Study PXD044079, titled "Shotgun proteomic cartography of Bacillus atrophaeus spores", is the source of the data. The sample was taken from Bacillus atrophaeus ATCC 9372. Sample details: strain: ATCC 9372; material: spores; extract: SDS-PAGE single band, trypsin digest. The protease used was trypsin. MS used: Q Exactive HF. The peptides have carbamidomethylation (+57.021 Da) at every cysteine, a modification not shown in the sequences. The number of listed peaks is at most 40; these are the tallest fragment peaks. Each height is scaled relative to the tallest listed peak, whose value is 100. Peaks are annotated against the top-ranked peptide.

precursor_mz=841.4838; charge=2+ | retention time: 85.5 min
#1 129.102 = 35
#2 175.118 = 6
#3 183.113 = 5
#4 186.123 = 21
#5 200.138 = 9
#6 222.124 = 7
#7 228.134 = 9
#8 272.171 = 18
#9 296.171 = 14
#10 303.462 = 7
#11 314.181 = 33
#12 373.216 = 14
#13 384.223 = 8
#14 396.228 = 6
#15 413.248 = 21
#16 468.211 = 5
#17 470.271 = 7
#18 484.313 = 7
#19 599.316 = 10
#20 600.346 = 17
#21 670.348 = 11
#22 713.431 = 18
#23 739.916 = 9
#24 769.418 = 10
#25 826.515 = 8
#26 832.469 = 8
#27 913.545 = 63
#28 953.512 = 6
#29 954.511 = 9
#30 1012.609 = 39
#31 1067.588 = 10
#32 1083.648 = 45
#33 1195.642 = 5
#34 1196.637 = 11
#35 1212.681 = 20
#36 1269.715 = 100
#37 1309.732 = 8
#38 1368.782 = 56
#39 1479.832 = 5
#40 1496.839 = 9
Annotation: 175.12 (y1), 272.17 (y2), 373.22 (y3), 600.35 (y5), 713.43 (y6), 826.52 (y7), 913.55 (y8), 1012.61 (y9), 1083.65 (y10), 1212.68 (y11), 1269.72 (y12), 1368.78 (y13), 1496.84 (y14), 186.12 (b2), 314.18 (b3), 413.25 (b4), 470.27 (b5), 599.32 (b6), 670.35 (b7), 769.42 (b8), 1309.73 (b13), 739.92 (y14-H2O(2+)), 296.17 (b3-H2O), 396.23 (b4-NH3), 832.47 (precursor-H2O(2+)), 200.14 (internal-QV-CO), 228.13 (internal-QV)
Sequence: GKQVGEAVSILNLTPR, secure, 99%
Modifications: none
Chemical formula: C73H128N22O23
Error: +0.5 ppm
Intensity explained: 83%
Bonds covered: 13 of 15
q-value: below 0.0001
Protein match: Large ribosomal subunit protein uL22 (rplV, A0ABM5M3M4)
Organism: Bacillus atrophaeus
Neutral mass: 1680.953 Da